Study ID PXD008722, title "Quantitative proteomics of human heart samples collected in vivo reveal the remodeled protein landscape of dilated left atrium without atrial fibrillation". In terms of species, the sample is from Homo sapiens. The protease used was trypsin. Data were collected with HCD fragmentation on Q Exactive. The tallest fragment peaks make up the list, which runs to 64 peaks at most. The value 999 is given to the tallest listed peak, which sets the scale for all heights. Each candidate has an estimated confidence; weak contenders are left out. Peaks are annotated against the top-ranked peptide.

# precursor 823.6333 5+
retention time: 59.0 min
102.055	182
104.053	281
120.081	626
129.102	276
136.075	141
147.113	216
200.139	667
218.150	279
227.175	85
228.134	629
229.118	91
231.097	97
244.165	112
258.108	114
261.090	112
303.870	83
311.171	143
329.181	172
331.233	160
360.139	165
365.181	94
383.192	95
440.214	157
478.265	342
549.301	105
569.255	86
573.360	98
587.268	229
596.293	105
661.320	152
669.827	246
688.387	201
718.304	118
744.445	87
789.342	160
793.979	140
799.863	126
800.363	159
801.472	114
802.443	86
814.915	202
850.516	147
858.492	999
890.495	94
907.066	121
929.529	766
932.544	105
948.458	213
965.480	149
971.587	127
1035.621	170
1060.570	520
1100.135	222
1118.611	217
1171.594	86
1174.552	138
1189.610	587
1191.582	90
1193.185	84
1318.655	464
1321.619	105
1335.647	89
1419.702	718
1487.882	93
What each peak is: 200.139 = y2-H2O | 120.081 = imm(F) | 478.265 = y4 | 104.053 = imm(M) | 218.150 = y2 | 129.102 = y1-H2O | 669.827 = b12++ | 1100.135 = y20++ | 147.113 = y1 | 948.458 = b9-NH3 | 102.055 = imm(E) | 1035.621 = y19++ | 800.363 = b14++ M+1 | 661.320 = b12-NH3++ | 965.480 = b9 | 850.516 = y16++ | 136.075 = imm(Y) | 793.979 = y15++ | 1174.552 = b11-NH3 | 971.587 = y18++ | 799.863 = b14++ | 907.066 = y17++ | 549.301 = y5 | 1321.619 = b12-NH3 | 596.293 = b11++ | 890.495 = y8 | 1487.882 = y14 | 1191.582 = b11 | 744.445 = y14++ | 1193.185 = y22++
Leading candidate: QFAPIHAEAPEFMEMSVEQEILVTGIKVVDLLAPYAK
How sure: probable, 90%
Mods: none
Chemical formula: C189H297N43O55S2
Monoisotopic mass: 4113.1207 Da
Mass error: +2.3 ppm
Bond coverage: 17 of 36
Observed mass: 4113.130 Da